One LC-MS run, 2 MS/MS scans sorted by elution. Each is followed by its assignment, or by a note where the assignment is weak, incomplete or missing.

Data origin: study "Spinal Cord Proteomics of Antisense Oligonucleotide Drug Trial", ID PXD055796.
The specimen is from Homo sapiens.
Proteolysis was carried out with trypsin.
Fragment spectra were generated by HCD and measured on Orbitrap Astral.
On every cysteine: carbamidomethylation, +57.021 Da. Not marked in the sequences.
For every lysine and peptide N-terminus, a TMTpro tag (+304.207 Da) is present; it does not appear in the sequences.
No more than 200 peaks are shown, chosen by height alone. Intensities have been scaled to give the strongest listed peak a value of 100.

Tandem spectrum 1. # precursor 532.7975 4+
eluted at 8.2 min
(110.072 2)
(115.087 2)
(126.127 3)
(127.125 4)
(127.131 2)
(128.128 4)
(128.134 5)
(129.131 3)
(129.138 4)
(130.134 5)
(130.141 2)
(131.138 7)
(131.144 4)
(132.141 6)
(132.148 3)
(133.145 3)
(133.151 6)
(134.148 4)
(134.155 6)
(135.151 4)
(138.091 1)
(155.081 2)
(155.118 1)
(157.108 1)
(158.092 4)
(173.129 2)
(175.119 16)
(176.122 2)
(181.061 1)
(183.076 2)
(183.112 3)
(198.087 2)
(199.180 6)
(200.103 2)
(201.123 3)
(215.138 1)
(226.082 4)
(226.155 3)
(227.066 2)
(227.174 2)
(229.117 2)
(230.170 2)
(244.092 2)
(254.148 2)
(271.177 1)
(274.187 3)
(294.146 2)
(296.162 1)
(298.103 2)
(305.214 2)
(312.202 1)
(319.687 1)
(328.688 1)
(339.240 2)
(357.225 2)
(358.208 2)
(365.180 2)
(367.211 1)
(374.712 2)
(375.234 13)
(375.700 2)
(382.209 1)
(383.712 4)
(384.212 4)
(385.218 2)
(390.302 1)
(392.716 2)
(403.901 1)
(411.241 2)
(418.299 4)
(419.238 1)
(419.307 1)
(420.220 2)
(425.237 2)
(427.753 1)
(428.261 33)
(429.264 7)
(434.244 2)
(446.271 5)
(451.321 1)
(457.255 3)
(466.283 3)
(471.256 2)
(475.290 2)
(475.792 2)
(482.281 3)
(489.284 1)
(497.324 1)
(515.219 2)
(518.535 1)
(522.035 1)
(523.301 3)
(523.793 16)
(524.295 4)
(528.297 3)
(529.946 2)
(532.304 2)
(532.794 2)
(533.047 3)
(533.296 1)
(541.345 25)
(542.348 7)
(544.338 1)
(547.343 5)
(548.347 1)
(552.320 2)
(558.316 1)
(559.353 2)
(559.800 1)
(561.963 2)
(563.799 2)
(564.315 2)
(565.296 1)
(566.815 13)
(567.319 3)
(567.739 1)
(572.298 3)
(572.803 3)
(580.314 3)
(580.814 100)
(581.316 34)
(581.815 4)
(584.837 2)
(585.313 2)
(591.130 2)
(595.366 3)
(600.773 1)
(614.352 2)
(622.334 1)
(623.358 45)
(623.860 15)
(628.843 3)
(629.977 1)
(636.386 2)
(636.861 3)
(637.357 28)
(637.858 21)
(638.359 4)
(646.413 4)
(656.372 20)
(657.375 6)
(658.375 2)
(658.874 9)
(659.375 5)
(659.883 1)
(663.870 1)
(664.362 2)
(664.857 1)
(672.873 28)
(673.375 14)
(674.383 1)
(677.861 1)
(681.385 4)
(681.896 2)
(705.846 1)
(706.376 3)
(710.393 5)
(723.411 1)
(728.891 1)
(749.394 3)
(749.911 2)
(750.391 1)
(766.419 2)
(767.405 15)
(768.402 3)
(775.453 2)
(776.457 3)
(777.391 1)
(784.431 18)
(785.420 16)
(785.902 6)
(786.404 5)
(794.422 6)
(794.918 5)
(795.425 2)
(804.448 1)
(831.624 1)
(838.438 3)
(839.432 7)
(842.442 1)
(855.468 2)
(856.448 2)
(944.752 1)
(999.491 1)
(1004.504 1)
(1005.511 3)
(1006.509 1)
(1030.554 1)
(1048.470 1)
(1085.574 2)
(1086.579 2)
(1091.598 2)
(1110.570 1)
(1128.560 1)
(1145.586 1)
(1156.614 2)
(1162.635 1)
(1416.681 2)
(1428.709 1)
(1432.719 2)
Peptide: unknown

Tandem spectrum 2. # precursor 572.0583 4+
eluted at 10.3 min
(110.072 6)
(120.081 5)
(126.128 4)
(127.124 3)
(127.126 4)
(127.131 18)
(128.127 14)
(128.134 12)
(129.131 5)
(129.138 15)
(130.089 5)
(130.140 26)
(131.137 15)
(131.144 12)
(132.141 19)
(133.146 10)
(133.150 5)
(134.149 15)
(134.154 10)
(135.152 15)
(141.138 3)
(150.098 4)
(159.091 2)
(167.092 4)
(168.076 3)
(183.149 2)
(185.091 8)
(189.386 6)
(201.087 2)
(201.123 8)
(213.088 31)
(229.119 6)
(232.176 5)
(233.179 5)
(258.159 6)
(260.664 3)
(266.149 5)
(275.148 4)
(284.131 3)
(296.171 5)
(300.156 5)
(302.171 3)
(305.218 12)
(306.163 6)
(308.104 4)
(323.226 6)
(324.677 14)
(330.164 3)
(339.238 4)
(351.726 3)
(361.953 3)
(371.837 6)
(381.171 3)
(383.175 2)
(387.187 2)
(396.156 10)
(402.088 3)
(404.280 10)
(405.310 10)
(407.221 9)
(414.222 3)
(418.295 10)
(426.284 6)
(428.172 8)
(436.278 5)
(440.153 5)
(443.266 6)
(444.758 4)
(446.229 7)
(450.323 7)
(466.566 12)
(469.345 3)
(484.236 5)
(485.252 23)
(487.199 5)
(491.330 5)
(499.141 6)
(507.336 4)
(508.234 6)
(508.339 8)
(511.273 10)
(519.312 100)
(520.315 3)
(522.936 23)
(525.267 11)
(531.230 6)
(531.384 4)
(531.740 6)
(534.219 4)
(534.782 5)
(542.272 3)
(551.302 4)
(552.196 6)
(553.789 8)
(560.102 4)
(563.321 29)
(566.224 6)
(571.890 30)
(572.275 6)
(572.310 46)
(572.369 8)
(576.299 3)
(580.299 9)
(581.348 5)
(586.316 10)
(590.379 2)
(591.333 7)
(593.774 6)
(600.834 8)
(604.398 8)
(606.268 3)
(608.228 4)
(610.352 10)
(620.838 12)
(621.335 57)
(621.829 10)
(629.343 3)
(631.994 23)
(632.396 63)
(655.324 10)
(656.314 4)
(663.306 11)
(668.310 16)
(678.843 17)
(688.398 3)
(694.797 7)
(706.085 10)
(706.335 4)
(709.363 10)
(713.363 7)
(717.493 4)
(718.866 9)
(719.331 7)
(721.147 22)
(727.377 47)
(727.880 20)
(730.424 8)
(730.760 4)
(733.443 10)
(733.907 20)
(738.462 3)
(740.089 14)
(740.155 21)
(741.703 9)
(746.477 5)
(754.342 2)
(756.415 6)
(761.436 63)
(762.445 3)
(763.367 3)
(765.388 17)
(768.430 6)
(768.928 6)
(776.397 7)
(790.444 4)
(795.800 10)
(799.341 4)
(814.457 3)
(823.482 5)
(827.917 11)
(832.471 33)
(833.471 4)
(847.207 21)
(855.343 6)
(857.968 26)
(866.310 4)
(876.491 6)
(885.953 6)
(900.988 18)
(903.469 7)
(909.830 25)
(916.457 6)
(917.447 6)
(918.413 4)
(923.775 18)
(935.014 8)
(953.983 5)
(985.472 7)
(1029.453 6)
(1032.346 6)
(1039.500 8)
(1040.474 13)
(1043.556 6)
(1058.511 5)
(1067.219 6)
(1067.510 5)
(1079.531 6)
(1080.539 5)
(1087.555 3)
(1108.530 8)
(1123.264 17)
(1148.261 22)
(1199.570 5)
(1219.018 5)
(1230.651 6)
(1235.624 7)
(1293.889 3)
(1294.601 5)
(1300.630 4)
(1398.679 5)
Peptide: VDIEAPDVSLEGPEGK with a sodium ion in place of a proton (+21.982 Da) (unlocalised)
Conf.: highly likely
Explained peaks:
- 508.34: y2
- 756.42: y4
- 407.22: y5(2+)
- 621.34: y9(2+)
- 678.84: y10(2+)
- 727.38: y11(2+)
- 404.28: b1
- 519.31: b2
- 632.40: b3
- 761.44: b4
- 832.47: b5
- 1230.65: b9
- 718.87: y11-NH3(2+)
- 814.46: b5-H2O
- 604.40: a3
- 733.44: a4
- 300.16: internal-LEG
- 330.16: internal-SLE
- 387.19: internal-SLEG
- 126.13: reporter
- 127.12: reporter
- 127.13: reporter
- 127.13: reporter
- 128.13: reporter
- 128.13: reporter
- 129.13: reporter
- 129.14: reporter
- 130.14: reporter
- 131.14: reporter
- 131.14: reporter
- 132.14: reporter
- 133.15: reporter
- 133.15: reporter
- 134.15: reporter
- 134.15: reporter
- 135.15: reporter
- 520.32: b2 isotope
- 727.88: y11(2+) isotope
- 762.45: b4 isotope
- 833.47: b5 isotope